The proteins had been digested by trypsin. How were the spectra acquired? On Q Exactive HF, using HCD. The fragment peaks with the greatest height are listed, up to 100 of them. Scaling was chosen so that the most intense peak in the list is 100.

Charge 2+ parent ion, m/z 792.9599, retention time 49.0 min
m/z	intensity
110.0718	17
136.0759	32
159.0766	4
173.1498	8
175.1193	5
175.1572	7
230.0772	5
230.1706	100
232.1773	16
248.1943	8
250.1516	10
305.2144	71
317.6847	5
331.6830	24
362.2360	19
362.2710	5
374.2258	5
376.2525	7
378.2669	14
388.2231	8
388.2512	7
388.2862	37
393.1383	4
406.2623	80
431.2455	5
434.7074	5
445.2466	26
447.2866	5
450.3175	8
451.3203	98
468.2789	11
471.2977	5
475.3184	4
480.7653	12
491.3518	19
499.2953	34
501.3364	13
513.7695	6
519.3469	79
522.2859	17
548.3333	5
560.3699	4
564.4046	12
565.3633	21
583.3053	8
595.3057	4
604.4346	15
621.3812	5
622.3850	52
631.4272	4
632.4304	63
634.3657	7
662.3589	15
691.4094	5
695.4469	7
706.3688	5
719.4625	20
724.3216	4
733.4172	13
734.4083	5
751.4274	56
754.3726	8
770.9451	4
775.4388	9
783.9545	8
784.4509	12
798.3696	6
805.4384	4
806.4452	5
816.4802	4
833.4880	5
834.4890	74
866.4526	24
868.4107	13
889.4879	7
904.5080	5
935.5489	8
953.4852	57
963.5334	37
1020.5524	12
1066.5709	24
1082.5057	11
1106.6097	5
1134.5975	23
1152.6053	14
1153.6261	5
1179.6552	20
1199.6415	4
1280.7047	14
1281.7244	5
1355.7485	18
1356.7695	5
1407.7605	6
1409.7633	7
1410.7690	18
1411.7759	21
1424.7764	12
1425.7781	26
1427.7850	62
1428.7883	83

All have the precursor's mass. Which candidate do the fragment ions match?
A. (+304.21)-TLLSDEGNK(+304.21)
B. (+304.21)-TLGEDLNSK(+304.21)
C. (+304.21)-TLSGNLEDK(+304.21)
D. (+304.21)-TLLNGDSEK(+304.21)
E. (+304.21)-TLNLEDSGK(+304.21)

A fits best. The number of matched b and y ions is 16 for A, 6 for B, 6 for C, 8 for D and 6 for E.

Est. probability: 99%
Peak annotations: whole tag 305.2144 | a_1 378.2669 | b_1 406.2623 | y_1 451.3203 | a_2 491.3518 | b_2-H2O 501.3364 | b_2 519.3469 | y_2-NH3 548.3333 | y_2 565.3633 | a_3 604.4346 | y_3 622.3850 | b_3 632.4304 | b_4 719.4625 | y_4-H2O 733.4172 | y_4-NH3 734.4083 | y_4 751.4274 | precursor-H2O++ 783.9545 | precursor-NH3++ 784.4509 | b_5-H2O 816.4802 | b_5 834.4890 | y_5 866.4526 | y_6 953.4852 | b_6 963.5334 | b_7 1020.5524 | y_7 1066.5709 | b_8 1134.5975 | y_8 1179.6552